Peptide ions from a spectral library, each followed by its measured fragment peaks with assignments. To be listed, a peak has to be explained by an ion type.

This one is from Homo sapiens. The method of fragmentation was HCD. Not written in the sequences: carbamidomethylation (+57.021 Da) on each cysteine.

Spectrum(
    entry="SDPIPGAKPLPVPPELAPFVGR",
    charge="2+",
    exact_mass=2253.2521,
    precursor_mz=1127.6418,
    mass_to_charge=[155.083, 183.151, 200.140, 211.145, 226.120, 300.122, 354.216, 436.258, 508.281, 564.354, 575.336, 638.318, 646.371, 759.458, 808.991, 921.543, 922.043, 985.560, 1026.614, 1082.609, 1278.727, 1488.873, 1489.875, 1616.943, 1687.998],
    rel=[31, 17, 15, 7, 46, 20, 90, 3, 3, 27, 10, 4, 9, 13, 8, 52, 81, 4, 51, 69, 48, 90, 100, 7, 3],
    annotation=["PG internal", "PI-28 internal", "AK internal", "PI internal", "PGA internal", "b3", "PGAK internal", "PIPGA internal", "PPELA internal", "PIPGAK internal", "y5", "b7", "y6", "y7", "y15(2+)", "y18(2+)", "y18(2+)+i", "y9", "y20(2+)", "y10", "y12", "y14", "y14+i", "y15", "y16"]
)
Assignment confidence: confident

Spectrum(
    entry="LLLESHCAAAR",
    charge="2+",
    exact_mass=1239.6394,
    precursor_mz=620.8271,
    mass_to_charge=[110.072, 175.119, 199.180, 215.139, 225.098, 227.175, 243.133, 246.156, 317.192, 340.259, 343.163, 356.217, 386.679, 388.230, 442.194, 451.200, 498.736, 507.742, 531.233, 548.260, 564.284, 668.297, 685.319, 754.345, 755.331, 772.351, 883.382, 901.394, 997.454, 1014.478, 1127.560],
    rel=[9, 26, 100, 9, 10, 85, 13, 7, 10, 8, 24, 4, 23, 17, 12, 16, 4, 37, 4, 47, 19, 4, 40, 4, 4, 81, 10, 82, 6, 79, 8],
    annotation=["imm. H", "y1", "a2", "LE-28 internal", "SH internal", "b2", "LE internal", "y2", "y3", "b3", "y6(2+)", "LLE internal", "y7(2+)", "y4", "y8-18(2+)", "y8(2+)", "y9-18(2+)", "y9(2+)", "y5-17", "y5", "y10(2+)", "y6-17", "y6", "y7-18", "y7-17", "y7", "y8-18", "y8", "y9-17", "y9", "y10"]
)
Assignment confidence: confident